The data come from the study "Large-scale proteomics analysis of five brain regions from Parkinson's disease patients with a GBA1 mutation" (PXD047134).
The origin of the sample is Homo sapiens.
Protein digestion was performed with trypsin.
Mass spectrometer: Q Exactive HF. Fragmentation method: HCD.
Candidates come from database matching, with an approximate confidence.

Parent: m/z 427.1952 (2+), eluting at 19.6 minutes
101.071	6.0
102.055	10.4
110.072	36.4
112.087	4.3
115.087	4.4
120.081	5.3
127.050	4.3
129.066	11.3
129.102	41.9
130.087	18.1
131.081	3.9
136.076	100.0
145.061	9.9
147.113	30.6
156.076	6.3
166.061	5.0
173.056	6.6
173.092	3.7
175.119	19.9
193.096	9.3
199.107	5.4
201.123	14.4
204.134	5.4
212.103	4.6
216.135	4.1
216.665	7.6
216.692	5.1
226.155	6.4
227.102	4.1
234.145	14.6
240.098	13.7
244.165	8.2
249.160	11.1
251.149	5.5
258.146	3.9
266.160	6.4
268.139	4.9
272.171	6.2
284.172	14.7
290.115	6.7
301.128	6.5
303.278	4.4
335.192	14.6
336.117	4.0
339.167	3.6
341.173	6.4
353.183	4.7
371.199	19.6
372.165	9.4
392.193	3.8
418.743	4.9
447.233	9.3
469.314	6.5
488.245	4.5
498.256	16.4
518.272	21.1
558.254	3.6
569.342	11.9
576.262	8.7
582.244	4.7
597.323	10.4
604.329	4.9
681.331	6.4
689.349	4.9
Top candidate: N(+0.98)GYAYHK
P(correct): 98%
Other possibilities: -
Formula: C39H52N10O12; Precursor mass error: -0.9 ppm; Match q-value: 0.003; Source protein: Contactin-1 (CNTN1, Q12860); Location: 367-373; Species: Homo sapiens; Observed mass: 852.376 Da; Order not fixed by the main ion series: N1-G2
Peaks accounted for: imm(Y) = 136.076, y1-H2O = 129.102, imm(H) = 110.072, y1 = 147.113, y4 = 518.272, y1-NH3 = 130.087, y2 = 284.172, a2 = 145.061, internal AYH = 372.165, y3 = 447.233, b2 = 173.056, y2-H2O = 266.160, y5^2 = 341.173, y5 = 681.331, b3 = 336.117